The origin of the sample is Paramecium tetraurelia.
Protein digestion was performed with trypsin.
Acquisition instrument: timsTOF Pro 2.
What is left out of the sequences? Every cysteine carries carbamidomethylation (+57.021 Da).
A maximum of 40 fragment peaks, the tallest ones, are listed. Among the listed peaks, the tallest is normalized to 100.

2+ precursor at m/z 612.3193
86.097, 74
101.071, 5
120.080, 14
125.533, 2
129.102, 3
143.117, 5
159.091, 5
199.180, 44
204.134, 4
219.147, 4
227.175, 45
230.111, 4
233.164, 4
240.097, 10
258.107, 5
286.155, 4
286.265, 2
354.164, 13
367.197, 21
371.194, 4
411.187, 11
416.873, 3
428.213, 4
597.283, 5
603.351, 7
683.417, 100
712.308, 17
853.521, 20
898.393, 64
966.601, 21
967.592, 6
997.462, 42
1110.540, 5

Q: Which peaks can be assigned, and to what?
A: 86.10: imm L/I, 898.39: y7, 227.18: b2, 199.18: a2, 997.46: y8, 367.20: y3, 712.31: y6, 597.28: y5, 1110.54: y9, 159.09: imm W, 204.13: y2, 286.16: VW internal, 129.10: y1-H2O

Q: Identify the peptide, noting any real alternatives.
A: {"ILVWDTEYGK": "confident"}

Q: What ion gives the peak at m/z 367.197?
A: Peak m/z 367.197 -> y3: the last 3 residues (YGK), charge 1+.

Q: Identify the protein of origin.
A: Pre-mRNA-processing factor 17 (GSPATT00010403001, A0CTQ2), residues 316 to 325 (not unique: other genes encoding it, 1).